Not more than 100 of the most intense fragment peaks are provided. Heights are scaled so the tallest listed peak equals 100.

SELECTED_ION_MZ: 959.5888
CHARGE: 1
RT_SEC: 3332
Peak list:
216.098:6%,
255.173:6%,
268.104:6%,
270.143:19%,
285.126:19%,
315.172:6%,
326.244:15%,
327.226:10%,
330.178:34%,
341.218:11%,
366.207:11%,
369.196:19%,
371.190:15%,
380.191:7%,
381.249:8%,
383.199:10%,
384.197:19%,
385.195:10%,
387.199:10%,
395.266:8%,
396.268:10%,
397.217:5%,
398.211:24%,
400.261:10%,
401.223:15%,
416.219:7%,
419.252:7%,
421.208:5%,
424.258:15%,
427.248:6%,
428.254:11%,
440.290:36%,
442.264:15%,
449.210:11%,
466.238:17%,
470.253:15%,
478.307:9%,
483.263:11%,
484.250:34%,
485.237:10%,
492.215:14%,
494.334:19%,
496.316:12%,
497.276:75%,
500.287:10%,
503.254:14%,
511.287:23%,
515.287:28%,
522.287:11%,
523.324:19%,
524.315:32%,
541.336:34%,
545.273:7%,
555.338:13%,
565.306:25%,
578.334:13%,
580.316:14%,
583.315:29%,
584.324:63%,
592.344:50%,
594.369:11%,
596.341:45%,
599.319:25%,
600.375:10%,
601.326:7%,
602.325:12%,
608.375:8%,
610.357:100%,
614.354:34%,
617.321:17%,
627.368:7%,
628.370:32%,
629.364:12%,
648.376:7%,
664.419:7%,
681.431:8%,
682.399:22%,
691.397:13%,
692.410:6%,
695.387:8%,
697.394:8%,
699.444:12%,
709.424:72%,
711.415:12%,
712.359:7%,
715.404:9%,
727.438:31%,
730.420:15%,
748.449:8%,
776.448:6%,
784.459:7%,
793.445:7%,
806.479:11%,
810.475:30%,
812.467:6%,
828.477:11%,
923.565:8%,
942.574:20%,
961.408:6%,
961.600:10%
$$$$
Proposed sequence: VLINTSVTL (0.99)
Modifications: none; Precursor mass error: +12.1 ppm; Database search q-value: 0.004; Source protein: Zinc finger protein 292 (ZNF292, O60281); Location: 1861-1869; Taxon: Homo sapiens; Observed mass: 958.582 Da; Order not fixed by the main ion series: V1-I3, T8-L9
Fragment assignments: 610.357: b6-H2O, 709.424: b7-H2O, 440.290: b4, 541.336: b5, 524.315: b5-NH3, 628.370: b6, 727.438: b7, 810.475: b8-H2O, 523.324: b5-H2O, 617.321: y6-NH3, 326.244: b3, 442.264: int(LINT), 629.364: b6 iso1, 699.444: a7, 341.218: int(LIN), 600.375: a6, 419.252: y4, 416.219: int(INTS)

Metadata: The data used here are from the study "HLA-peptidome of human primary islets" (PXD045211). The origin of the sample is Homo sapiens. Conditions of this sample: material: pancreatic islets; clinical group: non-diabetic donor; treatment: none (untreated); extract: HLA class I-bound peptides (W6/32 immunoprecipitation). The analysis was done without digesting the sample with a protease. The instrument used was timsTOF SCP.